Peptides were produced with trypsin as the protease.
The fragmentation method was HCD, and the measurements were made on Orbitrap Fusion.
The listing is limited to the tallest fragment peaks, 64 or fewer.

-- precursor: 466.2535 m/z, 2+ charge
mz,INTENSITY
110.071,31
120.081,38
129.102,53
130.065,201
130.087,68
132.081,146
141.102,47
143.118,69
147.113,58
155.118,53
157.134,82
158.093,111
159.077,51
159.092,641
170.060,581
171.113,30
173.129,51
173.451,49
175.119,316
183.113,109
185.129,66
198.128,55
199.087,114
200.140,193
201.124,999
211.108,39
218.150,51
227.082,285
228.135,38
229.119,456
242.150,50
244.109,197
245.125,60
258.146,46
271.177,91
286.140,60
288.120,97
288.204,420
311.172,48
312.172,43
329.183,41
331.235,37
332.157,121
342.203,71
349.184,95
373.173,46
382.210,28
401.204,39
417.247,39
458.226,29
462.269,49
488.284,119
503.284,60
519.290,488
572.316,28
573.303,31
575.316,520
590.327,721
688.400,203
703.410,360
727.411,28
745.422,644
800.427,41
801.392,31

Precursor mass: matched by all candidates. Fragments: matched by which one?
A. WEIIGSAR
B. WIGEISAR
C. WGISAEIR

C; WGISAEIR.

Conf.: near certain
Peak identities:
mz,ion
175.119,y_1
288.204,y_2
417.247,y_3
488.284,y_4
575.316,y_5
688.400,y_6
745.422,y_7
244.109,b_2
158.093,y_1-NH3
271.177,y_2-NH3
727.411,y_7-H2O
258.146,internal-GIS
288.120,internal-SAE
329.183,internal-GISA
401.204,internal-ISAE
159.092,Imm-W
Likely also present: DLLAGISSR [z=2] - b_2 229.119, b_3 342.203, y_3 349.184, y_4 462.269, y_5 519.290, y_6 590.327, y_7 703.410